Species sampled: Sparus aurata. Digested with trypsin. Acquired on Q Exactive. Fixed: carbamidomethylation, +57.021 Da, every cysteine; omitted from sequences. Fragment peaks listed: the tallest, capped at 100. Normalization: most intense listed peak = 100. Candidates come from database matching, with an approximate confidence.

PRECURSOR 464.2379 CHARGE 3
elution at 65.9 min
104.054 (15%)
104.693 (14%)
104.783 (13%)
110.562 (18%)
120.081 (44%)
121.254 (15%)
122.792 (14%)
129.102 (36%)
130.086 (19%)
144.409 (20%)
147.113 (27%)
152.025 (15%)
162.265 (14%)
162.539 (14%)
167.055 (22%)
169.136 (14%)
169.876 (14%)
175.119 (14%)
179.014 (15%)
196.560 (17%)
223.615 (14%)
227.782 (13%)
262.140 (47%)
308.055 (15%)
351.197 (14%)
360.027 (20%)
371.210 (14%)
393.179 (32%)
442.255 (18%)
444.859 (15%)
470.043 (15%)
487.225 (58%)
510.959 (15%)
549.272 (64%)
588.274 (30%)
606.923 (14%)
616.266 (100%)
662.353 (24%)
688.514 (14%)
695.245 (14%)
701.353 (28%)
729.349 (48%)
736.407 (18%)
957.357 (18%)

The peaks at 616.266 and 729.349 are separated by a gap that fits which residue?
Gap: 113.083 | Match: leucine or isoleucine (L/I) | Residue mass: 113.084

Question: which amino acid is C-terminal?
K, lysine.

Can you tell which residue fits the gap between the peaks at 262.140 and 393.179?
Measured gap 131.039 versus residue mass 131.040: a match to methionine (M).

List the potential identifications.
1) GRGTDELLGVMDK, probability 99%

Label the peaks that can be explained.
* 147.113 = y_1
* 262.140 = y_2
* 393.179 = y_3
* 549.272 = y_5
* 662.353 = y_6
* 487.225 = b_5
* 616.266 = b_6
* 729.349 = b_7
* 129.102 = y_1-H2O
* 130.086 = y_1-NH3
* 588.274 = a_6
* 701.353 = a_7
* 104.054 = immonium M

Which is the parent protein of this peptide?
2-amino-3-ketobutyrate coenzyme A ligase, mitochondrial (GCAT, A0A671YMF8), residues 249 to 261.